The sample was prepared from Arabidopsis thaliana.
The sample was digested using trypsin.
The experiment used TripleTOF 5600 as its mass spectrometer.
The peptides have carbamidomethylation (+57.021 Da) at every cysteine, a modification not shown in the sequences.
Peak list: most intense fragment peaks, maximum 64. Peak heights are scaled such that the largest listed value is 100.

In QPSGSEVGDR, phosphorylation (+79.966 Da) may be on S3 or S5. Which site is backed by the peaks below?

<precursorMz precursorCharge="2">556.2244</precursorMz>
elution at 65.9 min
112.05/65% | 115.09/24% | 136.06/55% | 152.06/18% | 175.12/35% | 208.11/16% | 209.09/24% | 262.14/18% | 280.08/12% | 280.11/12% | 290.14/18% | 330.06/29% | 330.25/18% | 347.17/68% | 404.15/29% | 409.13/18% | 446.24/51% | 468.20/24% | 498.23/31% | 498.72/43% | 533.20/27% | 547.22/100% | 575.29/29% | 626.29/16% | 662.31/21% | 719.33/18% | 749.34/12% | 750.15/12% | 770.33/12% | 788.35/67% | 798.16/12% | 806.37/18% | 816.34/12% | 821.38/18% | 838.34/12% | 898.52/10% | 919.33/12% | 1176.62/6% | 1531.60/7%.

y(6) at 662.31 and y(7) at 719.33 will fit S3 but will not fit S5. S3 is the site: QPS(ph)GSEVGDR.

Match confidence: very strong, 99%
Annotated peaks: 175.12 y(1); 208.11 b(2)-18; 209.09 b(2)-17; 347.17 y(3); 446.24 y(4); 547.22 parent-18^2+; 575.29 y(5); 662.31 y(6); 719.33 y(7); 788.35 y(8)-98; 919.33 b(9)-18